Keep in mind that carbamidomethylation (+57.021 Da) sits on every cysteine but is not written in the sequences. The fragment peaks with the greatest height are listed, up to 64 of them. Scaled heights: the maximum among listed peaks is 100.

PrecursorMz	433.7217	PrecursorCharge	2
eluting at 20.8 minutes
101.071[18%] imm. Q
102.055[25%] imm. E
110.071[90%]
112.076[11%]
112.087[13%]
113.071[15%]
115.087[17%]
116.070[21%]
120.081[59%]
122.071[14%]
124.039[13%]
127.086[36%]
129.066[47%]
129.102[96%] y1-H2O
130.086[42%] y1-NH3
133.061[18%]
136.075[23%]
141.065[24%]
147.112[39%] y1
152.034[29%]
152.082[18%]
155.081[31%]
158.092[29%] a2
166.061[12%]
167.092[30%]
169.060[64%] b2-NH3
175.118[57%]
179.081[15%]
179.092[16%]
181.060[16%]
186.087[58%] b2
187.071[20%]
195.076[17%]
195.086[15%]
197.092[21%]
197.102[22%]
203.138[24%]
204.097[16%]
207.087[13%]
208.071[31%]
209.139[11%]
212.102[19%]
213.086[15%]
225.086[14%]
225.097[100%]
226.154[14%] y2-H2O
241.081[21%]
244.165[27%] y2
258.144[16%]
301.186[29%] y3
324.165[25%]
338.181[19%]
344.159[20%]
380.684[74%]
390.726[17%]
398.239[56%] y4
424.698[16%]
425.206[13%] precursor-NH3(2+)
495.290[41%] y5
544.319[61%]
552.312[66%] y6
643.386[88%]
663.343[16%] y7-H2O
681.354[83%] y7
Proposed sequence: GQEGPPGPK
Chance of being right: 99%
Chemical formula: C37H59N11O13
Monoisotopic mass: 865.4294 Da
Precursor error: -0.6 ppm
Backbone bonds with an ion: 7 of 8
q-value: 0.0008
Observed mass: 865.429 Da

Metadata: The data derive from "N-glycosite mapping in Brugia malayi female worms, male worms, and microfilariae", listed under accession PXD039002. The biological material was derived from Brugia malayi. Conditions of this sample: material: microfilariae; time: microfilariae; treatment: PNGase F deglycosylation in 18O water; extract: total tryptic peptides (no enrichment). The digestion used trypsin. Recorded with HCD fragmentation (instrument: Q Exactive).